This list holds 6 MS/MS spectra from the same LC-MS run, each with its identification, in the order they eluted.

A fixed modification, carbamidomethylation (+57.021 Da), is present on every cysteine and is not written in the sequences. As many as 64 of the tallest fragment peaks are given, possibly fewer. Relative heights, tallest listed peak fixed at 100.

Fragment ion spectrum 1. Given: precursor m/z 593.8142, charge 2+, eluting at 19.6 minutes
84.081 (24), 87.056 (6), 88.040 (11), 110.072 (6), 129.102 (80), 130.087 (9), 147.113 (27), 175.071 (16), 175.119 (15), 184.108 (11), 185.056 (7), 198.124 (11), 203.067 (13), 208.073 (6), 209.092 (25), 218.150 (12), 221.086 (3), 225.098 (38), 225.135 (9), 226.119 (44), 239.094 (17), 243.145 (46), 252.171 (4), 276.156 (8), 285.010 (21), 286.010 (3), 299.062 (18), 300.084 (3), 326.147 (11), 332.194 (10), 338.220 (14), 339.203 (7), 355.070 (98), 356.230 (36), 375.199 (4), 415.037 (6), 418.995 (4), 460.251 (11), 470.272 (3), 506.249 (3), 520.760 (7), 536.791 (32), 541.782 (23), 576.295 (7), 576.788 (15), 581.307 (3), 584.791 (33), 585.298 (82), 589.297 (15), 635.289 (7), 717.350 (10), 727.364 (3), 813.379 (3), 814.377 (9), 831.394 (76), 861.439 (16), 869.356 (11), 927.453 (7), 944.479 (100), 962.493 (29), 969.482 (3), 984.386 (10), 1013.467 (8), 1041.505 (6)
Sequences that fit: {"NKLNQEQNAK": 0.99}
Precursor error: +3.1 ppm
Backbone bonds with an ion: 9 of 9
Fragment matches: 84.081 = imm K-NH3, 87.056 = a1, 129.102 = y1-H2O, 130.087 = y1-NH3, 147.113 = y1, 218.150 = y2, 225.135 = b2-H2O, 226.119 = b2-NH3, 243.145 = b2, 332.194 = y3, 338.220 = b3-H2O, 339.203 = b3-NH3, 356.230 = b3, 460.251 = y4, 470.272 = b4, 520.760 = b9 2+, 536.791 = y9 2+, 581.307 = b5-NH3, 585.298 = p-NH3 2+, 589.297 = y5, 717.350 = y6, 813.379 = y7-H2O, 831.394 = y7, 927.453 = y8-NH3, 944.479 = y8, 969.482 = b8

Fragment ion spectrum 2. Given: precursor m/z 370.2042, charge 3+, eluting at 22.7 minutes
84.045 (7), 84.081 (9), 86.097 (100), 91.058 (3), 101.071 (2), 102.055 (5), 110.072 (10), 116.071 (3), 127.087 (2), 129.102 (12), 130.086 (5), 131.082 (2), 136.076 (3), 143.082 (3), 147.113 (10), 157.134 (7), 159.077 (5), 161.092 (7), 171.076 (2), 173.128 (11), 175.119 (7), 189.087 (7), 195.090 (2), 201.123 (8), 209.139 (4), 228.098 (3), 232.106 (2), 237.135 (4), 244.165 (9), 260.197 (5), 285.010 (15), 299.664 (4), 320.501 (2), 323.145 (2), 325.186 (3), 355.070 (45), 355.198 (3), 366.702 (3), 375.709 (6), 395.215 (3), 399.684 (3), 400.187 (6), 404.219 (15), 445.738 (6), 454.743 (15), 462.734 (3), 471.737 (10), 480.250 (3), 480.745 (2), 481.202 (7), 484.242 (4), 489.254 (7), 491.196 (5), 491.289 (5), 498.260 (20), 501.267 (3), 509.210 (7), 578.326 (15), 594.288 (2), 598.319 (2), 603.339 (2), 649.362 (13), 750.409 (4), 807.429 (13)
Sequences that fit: {"ISTGTASSTKR": 0.99}
Precursor error: +2.1 ppm
Backbone bonds with an ion: 8 of 10
Fragment matches: 84.081 = imm K-NH3, 86.097 = imm L/I, 131.082 = int TG-CO, 159.077 = int TG, 161.092 = int ST-CO, 171.076 = int ST-H2O, 173.128 = a2, 175.119 = y1, 189.087 = int ST, 201.123 = b2, 325.186 = y6 2+, 366.702 = y7-H2O 2+, 375.709 = y7 2+, 395.215 = y8-H2O 2+, 404.219 = y8 2+, 445.738 = y9-H2O 2+, 454.743 = y9 2+, 489.254 = y10-H2O 2+, 491.289 = y4, 498.260 = y10 2+, 578.326 = y5, 649.362 = y6, 750.409 = y7, 807.429 = y8

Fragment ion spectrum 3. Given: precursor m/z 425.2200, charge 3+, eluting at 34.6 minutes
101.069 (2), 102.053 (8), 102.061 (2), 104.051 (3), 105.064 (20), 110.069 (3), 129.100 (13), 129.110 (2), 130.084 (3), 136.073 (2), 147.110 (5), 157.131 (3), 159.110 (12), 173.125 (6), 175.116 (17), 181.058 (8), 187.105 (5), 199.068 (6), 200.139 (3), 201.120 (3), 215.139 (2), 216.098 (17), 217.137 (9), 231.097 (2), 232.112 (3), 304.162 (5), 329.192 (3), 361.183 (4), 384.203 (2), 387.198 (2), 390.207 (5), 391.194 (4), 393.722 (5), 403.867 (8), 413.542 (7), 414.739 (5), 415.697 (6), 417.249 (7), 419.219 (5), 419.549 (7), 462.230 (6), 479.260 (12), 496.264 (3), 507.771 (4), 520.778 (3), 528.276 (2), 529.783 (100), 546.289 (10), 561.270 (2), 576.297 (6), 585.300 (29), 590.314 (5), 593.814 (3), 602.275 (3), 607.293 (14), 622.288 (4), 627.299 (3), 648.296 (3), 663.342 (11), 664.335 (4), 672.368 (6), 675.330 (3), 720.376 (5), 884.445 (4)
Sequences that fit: {"SQTERPLATDR": 0.90}
Precursor error: -3.2 ppm
Backbone bonds with an ion: 7 of 10
Fragment matches: 216.098 = b2, 231.097 = int TE, 387.198 = int TER, 391.194 = y3, 414.739 = y7 2+, 419.219 = p-H2O 3+, 419.549 = p-NH3 3+, 462.230 = y4, 479.260 = y8 2+, 520.778 = y9-H2O 2+, 529.783 = y9 2+, 585.300 = y10-NH3 2+, 593.814 = y10 2+, 672.368 = y6

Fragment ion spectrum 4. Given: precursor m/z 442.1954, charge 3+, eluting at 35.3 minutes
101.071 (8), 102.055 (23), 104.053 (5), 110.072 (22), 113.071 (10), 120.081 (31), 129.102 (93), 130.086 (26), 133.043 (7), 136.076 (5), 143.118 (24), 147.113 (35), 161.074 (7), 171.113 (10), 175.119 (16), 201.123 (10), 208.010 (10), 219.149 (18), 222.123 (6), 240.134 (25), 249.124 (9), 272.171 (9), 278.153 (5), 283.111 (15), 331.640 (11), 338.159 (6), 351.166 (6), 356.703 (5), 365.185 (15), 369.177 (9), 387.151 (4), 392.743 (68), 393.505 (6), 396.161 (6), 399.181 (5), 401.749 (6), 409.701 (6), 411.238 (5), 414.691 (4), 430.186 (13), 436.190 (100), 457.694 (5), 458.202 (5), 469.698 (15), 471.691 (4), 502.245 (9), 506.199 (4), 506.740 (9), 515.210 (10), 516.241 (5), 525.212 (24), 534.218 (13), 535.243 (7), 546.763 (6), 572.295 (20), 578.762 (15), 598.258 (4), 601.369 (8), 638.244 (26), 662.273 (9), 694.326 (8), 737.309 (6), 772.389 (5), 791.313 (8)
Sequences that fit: {"EKEFECHSMK": 0.99}
Precursor error: +4.2 ppm
Backbone bonds with an ion: 9 of 9
Fragment matches: 102.055 = a1, 104.053 = imm M, 110.072 = imm H, 120.081 = imm F, 129.102 = y1-H2O, 130.086 = y1-NH3, 133.043 = imm C(cam), 147.113 = y1, 240.134 = b2-H2O, 278.153 = y2, 331.640 = y5 2+, 365.185 = y3, 369.177 = b3-H2O, 387.151 = y6-H2O 2+, 396.161 = y6 2+, 399.181 = y9 3+, 436.190 = p-H2O 3+, 469.698 = y7 2+, 471.691 = b7-H2O 2+, 502.245 = y4, 515.210 = b8-H2O 2+, 516.241 = b4-H2O, 525.212 = y8-H2O 2+, 534.218 = y8 2+, 598.258 = y9 2+, 662.273 = y5, 791.313 = y6

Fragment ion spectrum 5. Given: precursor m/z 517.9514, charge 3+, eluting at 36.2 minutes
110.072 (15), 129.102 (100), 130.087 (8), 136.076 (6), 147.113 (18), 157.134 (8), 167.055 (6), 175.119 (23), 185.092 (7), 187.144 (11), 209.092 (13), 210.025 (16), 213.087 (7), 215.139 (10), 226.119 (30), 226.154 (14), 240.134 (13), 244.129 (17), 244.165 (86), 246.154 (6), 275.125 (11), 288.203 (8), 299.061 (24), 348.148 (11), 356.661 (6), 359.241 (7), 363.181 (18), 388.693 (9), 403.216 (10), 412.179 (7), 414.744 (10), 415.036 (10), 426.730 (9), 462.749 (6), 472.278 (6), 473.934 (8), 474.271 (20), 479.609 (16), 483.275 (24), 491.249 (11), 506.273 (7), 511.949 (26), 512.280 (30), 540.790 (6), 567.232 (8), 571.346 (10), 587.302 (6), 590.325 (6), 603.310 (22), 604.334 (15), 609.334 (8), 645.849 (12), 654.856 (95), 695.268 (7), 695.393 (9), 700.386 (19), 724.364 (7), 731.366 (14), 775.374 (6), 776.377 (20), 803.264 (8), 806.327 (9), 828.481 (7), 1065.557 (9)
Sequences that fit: {"DKTLEHKEVVEPK": 0.99}
Precursor error: +1.3 ppm
Backbone bonds with an ion: 11 of 12
Fragment matches: 110.072 = imm H, 129.102 = y1-H2O, 130.087 = y1-NH3, 147.113 = y1, 187.144 = int TL-CO, 215.139 = int TL, 226.119 = b2-H2O, 226.154 = y2-H2O, 244.129 = b2, 244.165 = y2, 414.744 = y7 2+, 426.730 = b7 2+, 472.278 = y4, 474.271 = y8-H2O 2+, 479.609 = y12 3+, 483.275 = y8 2+, 491.249 = b8 2+, 511.949 = p-H2O 3+, 512.280 = p-NH3 3+, 540.790 = b9 2+, 571.346 = y5, 587.302 = b5, 590.325 = b10 2+, 604.334 = y10 2+, 700.386 = y6, 724.364 = b6, 828.481 = y7

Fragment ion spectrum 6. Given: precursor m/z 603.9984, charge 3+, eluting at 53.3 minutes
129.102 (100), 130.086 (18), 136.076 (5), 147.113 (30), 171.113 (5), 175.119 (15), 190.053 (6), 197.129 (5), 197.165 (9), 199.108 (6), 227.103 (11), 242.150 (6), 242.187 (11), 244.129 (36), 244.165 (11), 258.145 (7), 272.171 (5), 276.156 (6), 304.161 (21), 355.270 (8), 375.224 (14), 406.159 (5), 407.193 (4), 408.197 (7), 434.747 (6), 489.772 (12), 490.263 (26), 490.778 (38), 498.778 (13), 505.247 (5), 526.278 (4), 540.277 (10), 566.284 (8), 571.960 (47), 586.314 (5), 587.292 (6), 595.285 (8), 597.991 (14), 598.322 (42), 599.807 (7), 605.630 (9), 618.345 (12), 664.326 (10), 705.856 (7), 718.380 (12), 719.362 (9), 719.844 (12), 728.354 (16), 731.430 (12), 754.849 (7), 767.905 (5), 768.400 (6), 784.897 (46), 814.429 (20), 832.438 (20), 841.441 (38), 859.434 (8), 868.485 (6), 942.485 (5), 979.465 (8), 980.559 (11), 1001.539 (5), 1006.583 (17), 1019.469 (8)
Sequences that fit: {"KLIQESDQHLKDVEK": 0.99}
Precursor error: +5.6 ppm
Backbone bonds with an ion: 12 of 14
Fragment matches: 129.102 = y1-H2O, 130.086 = y1-NH3, 147.113 = y1, 242.150 = int IQ, 242.187 = b2, 244.129 = int KD, 258.145 = y2-H2O, 276.156 = y2, 355.270 = b3, 375.224 = y3, 434.747 = y7 2+, 489.772 = y8-H2O 2+, 490.263 = y8-NH3 2+, 498.778 = y8 2+, 540.277 = b9 2+, 597.991 = p-H2O 3+, 598.322 = p-NH3 3+, 599.807 = y10 2+, 618.345 = y5, 664.326 = y11 2+, 718.380 = b12 2+, 719.844 = y12-NH3 2+, 728.354 = y12 2+, 731.430 = y6, 784.897 = y13 2+, 814.429 = b7, 832.438 = b14 2+, 841.441 = y14 2+, 868.485 = y7, 942.485 = b8

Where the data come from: Sample origin: Homo sapiens. Sample details: material: glioblastoma cell line cells. Fragmentation was carried out by HCD.